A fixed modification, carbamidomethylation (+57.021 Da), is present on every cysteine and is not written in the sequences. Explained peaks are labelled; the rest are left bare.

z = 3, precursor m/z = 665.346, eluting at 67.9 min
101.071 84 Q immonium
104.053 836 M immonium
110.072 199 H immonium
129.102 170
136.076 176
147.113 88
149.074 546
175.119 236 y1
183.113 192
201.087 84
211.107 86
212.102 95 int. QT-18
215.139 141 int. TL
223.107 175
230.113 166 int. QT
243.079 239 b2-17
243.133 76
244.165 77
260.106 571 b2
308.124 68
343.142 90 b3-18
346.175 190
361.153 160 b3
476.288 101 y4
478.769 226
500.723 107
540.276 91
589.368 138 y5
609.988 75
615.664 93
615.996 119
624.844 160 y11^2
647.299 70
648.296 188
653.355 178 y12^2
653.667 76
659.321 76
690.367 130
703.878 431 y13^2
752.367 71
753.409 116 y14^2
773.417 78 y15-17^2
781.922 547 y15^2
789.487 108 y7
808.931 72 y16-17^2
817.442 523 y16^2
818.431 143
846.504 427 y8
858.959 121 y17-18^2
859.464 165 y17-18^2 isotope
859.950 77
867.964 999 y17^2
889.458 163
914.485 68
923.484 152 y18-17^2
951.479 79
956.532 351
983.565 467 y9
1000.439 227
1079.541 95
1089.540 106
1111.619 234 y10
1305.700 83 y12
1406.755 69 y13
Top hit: MQTAGVTGHQHGSILSTLR [0.99]
PTMs: none
Chemical formula: C83H140N28O27S
Cleavages seen: 14 of 18
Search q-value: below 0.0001
Protein match: Mitochondrial coenzyme A transporter SLC25A42 (Slc25a42, Q8R0Y8)
Protein positions: 254-272
Organism: Mus musculus
Neutral mass: 1993.016 Da
Order not shown by the fragments: M1-Q2, S13-I14, S16-L18

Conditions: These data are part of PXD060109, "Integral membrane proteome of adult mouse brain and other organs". Sample organism: Mus musculus. Sample details: genotype: wild type; material: heart; extract: integral membrane fraction (carbonate-extracted); time: adult. Enzymatic digestion was performed using trypsin.